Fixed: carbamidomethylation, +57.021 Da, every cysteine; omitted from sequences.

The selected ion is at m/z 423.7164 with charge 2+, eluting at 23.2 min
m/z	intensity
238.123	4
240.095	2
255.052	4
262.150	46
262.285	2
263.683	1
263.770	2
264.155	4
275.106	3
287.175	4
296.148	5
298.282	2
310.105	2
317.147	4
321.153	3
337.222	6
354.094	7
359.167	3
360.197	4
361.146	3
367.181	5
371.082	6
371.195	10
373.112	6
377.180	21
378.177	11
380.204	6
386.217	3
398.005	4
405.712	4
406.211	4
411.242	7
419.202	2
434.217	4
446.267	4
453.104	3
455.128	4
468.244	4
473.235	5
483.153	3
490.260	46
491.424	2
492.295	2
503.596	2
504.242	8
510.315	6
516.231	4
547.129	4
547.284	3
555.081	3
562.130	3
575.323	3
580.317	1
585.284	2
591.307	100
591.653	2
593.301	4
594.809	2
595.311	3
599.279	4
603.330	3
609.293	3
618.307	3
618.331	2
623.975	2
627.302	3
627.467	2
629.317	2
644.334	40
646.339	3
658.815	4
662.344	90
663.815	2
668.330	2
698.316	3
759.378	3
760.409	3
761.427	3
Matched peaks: 262.15 = y2, 359.17 = y3-H2O, 377.18 = y3, 473.24 = y4-NH3, 490.26 = y4, 547.28 = y5, 585.28 = b6, 627.30 = y6-NH3, 644.33 = y6
Proposed peptide: TTPGLDSR - 0.98
Mods: none; Formula: C34H59N11O14; Calculated mass: 845.4243 Da; Precursor error: -7.1 ppm; Intensity explained: 28%; Bonds covered: 5 of 7; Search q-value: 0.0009; From protein: Cannabinoid receptor 2 (CNR2, E1B9P2); Position in protein: 346-353

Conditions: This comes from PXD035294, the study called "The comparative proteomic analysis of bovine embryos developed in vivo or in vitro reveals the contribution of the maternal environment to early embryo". Taxon: Bos taurus. Proteolytic enzyme: trypsin. The spectra were recorded on timsTOF.